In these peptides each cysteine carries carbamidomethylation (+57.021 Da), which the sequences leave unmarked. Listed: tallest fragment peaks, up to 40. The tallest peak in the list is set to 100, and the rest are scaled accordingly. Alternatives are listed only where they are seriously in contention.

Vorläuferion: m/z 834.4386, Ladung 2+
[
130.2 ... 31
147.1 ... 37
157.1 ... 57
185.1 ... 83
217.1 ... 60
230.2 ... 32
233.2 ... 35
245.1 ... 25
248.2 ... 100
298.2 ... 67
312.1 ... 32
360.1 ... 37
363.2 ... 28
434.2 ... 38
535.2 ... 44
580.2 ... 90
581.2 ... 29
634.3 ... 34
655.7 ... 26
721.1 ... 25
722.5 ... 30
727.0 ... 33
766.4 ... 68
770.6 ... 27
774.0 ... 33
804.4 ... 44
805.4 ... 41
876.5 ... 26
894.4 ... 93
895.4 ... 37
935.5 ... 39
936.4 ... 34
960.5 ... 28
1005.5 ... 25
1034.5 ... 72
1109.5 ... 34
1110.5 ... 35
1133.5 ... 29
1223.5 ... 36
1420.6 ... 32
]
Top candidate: AILFNSQGASVAQAYK (99%)
PTMs: none | Formula: C75H118N20O23 | Monoisotopic mass: 1666.8679 Da | Intensity explained: 42% | Cleavages seen: 8 of 15 | Precursor neutral mass: 1666.863 Da
Explained peaks: y9 (894.4), y5 (580.2), b2 (185.1), y7 (766.4), b3 (298.2), a2 (157.1), y1 (147.1), y9 M+1 (895.4), y12 (1223.5), y11 (1109.5), y5 M+1 (581.2), y3-18 (363.2), y9-18 (876.5), y10-17 (1005.5)

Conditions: Source species: Trichodesmium erythraeum IMS101. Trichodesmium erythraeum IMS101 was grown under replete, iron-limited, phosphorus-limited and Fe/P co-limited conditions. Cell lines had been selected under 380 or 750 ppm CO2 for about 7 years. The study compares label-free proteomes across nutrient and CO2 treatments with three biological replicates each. Digested with trypsin. Recorded on Orbitrap Fusion. MS2 resolution: low (0.5 m/z tolerance).